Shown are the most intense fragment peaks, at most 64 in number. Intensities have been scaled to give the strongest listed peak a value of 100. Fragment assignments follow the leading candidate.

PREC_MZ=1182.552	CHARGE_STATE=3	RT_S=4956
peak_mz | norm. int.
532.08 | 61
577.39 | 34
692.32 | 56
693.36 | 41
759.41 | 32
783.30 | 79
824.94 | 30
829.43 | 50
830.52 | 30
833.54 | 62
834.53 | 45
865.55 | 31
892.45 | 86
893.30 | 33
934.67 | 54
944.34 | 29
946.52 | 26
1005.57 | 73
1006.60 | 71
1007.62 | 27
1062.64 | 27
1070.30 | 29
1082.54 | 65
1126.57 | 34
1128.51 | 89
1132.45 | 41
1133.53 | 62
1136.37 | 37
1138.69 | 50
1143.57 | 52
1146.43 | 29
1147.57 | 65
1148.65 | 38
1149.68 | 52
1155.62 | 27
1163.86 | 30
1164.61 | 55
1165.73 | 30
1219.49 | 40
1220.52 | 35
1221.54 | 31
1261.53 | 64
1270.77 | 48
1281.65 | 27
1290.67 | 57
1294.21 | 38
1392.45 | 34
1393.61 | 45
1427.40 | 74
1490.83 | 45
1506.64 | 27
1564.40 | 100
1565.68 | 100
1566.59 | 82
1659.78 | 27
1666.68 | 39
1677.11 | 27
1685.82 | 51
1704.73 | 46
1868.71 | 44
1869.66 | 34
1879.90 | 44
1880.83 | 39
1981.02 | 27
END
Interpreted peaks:
829.43 → y7+
944.34 → y8+ +D
1132.45 → y10+ +ST
1219.49 → y11+ +S
1566.59 → y14+ +PC[Trioxidation]V
1128.51 → y21++
892.45 → b6+
1005.57 → b7+ +I
1062.64 → b8+ +G
1290.67 → b10+ +LD
1490.83 → b12+ +LS
1163.86 → b20++
1659.78 → b14-NH3+
577.39 → b3+ or y5+
692.32 → y6+ or b4+
1677.11 → b30-H2O++ or b14+
830.52 → y7+ isotope
893.30 → b6+ isotope
1220.52 → y11+ isotope
Candidates:
1. [TMTpro]-SNADSLIGLDLSSVSDTPC[Trioxidation]VSSTDHDSDTVR (good, 85%)
Molecular formula: C136[13C]7H234N38[15N]2O62S | Monoisotopic mass: 3544.6283 Da | Explained intensity: 30% | From protein: Zinc finger FYVE domain-containing protein 16 (ZFYVE16, Q7Z3T8) | Protein positions: 156-186 | Taxon: Homo sapiens | Measured neutral mass: 3544.634 Da

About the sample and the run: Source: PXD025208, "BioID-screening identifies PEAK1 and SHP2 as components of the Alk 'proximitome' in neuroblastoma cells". Sample species: Homo sapiens. Experimental condition: strain: neuroblastoma cell line expressing inducible ALK-BirA*; material: cells; extract: streptavidin pull-down of biotinylated proteins. Enzyme: trypsin. MS instrument: Orbitrap Fusion Lumos | fragmentation: CID. MS2 resolution: low (0.5 m/z tolerance).